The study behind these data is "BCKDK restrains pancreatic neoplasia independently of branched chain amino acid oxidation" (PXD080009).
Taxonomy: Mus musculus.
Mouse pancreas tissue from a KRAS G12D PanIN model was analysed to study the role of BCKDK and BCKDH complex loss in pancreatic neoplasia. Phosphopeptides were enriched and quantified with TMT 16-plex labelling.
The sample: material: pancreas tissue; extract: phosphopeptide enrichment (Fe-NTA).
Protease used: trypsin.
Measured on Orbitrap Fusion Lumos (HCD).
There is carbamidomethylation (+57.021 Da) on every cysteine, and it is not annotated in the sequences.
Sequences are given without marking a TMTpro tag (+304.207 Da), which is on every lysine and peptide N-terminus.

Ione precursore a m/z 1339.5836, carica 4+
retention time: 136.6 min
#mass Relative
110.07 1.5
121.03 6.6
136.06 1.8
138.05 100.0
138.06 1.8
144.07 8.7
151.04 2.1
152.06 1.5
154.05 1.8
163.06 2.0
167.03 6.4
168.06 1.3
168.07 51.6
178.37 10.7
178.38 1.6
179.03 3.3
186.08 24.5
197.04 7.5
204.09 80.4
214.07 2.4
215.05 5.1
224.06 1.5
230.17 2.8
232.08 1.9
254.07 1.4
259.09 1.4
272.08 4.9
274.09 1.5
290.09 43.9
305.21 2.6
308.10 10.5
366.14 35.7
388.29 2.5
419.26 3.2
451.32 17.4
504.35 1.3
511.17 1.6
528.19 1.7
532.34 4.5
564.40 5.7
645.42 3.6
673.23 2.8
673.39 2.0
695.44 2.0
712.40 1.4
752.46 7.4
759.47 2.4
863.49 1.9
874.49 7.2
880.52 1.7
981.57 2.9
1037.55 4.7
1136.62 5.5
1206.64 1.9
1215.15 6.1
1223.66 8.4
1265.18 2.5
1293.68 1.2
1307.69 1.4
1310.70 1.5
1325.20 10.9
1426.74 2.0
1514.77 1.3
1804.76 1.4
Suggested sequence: NLINDYVSN[Glycan:HexNAc5Hex6NeuGc3]QTQGMIK
Estimated probability: 90%
Mods: an N-glycan of composition HexNAc5Hex6NeuGc3 on N9
Elemental formula: C203[13C]14H354N32[15N]4O115S
Monoisotopic mass: 5354.3031 Da
Matched intensity: 83%
Cleavages seen: 14 of 15
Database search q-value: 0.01
Source protein: Serine protease inhibitor A3K (Serpina3k, P07759)
Protein positions: 177-192
Observed mass: 5354.305 Da
Order not shown by the fragments: N9-Q10
Assignments: 138.05 oxonium HexNAc fragment | 144.07 oxonium HexNAc fragment | 168.07 oxonium HexNAc-2H2O | 186.08 oxonium HexNAc-H2O | 204.09 oxonium HexNAc | 290.09 oxonium NeuGc-H2O | 305.21 tag ion | 308.10 oxonium NeuGc | 366.14 oxonium HexHexNAc | 419.26 b1 | 451.32 y1 | 504.35 a2 | 528.19 oxonium Hex2HexNAc | 532.34 b2 | 564.40 y2 | 645.42 b3 | 695.44 y3 | 752.46 y4 | 759.47 b4 | 863.49 y5-NH3 | 874.49 b5 | 880.52 y5 | 981.57 y6 | 1037.55 b6 | 1136.62 b7 | 1206.64 b8-NH3 | 1223.66 b8 | 1293.68 y9-NH3 | 1310.70 y9 | 1325.20 Y1++ | 1426.74 Y2++